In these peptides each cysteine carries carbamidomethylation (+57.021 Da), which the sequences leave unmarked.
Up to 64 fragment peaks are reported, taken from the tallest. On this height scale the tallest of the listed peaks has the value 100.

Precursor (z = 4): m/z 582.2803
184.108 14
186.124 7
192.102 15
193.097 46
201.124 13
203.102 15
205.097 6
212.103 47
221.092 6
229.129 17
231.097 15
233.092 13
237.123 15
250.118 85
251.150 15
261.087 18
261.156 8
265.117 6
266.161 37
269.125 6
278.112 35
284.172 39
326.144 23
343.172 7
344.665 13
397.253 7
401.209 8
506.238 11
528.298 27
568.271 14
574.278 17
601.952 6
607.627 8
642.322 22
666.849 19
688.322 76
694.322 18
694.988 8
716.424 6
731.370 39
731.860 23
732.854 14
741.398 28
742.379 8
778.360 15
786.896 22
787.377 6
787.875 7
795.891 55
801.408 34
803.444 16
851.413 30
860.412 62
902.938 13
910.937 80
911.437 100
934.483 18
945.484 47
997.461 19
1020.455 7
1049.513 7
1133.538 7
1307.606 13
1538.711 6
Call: [+43.0058]-GKNYTEEEDRFLICMLHK - very strong
Modified residues: carbamylation on the N-terminus
Chemical formula: C100H156N28O32S2
Theoretical neutral mass: 2325.0882 Da
Mass error: +1.7 ppm
Intensity explained: 65%
Neutral mass: 2325.092 Da
Assigned peaks:
184.108 14 unassigned
186.124 7 unassigned
192.102 15 unassigned
193.097 46 unassigned
201.124 13 unassigned
203.102 15 TE-CO internal
205.097 6 unassigned
212.103 47 b2-NH3+
221.092 6 unassigned
229.129 17 b2+
231.097 15 TE internal
233.092 13 unassigned
237.123 15 YT-CO internal
250.118 85 NY-CO internal
251.150 15 LH internal
261.087 18 unassigned
261.156 8 unassigned
265.117 6 YT internal
266.161 37 y2-H2O+
269.125 6 unassigned
278.112 35 NY internal
284.172 39 y2+
326.144 23 b3-NH3+
343.172 7 b3+
344.665 13 y5++
397.253 7 y3+
401.209 8 y6++
506.238 11 b4+
528.298 27 y4+
568.271 14 unassigned
574.278 17 unassigned
601.952 6 unassigned
607.627 8 y14+++
642.322 22 unassigned
666.849 19 y10++
688.322 76 y5+
694.322 18 unassigned
694.988 8 unassigned
716.424 6 unassigned
731.370 39 y11++
731.860 23 unassigned
732.854 14 unassigned
741.398 28 unassigned
742.379 8 unassigned
778.360 15 unassigned
786.896 22 unassigned
787.377 6 y12-NH3++
787.875 7 y12-NH3++ M+1
795.891 55 y12++
801.408 34 y6+
803.444 16 unassigned
851.413 30 y13-H2O++
860.412 62 y13++
902.938 13 unassigned
910.937 80 y14++
911.437 100 y14++ M+1
934.483 18 unassigned
945.484 47 unassigned
997.461 19 unassigned
1020.455 7 unassigned
1049.513 7 unassigned
1133.538 7 unassigned
1307.606 13 unassigned
1538.711 6 unassigned

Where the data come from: Biological source: Homo sapiens. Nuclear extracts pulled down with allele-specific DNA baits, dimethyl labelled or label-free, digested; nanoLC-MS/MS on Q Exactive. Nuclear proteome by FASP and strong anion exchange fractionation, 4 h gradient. Experimental condition: strain: LoVo. Enzymatic digestion was performed using trypsin. How were the ions fragmented? By HCD.